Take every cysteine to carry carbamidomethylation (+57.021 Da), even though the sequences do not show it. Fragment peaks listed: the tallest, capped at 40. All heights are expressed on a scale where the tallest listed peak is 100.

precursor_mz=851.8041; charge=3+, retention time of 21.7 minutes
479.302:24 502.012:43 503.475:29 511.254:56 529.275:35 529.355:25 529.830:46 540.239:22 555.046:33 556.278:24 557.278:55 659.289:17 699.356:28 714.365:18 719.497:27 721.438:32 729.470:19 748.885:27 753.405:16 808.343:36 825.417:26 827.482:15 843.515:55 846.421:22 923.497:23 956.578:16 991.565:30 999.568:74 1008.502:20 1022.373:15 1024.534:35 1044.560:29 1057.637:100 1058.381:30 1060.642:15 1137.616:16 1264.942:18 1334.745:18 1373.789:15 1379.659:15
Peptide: VDNNIPVSQTLDTVTLNSLGIIAR 90%
Calculated mass: 2552.3810 Da
Share of listed intensity explained: 27%
Precursor neutral mass: 2552.390 Da
Order not fixed by the main ion series: V1-I5, P6-V14, S18-L19, G20-R24
Fragment ions: y5 529.355; b5 556.278; y7 729.470; y8 843.515; y9 956.578; y19++ 999.568; y10 1057.637; b13-H2O 1379.659

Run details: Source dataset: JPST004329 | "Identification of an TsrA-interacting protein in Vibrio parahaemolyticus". Sample details: organism: Vibrio parahaemolyticus; strain: RIMD2210633. The peptides come from proteins digested with trypsin.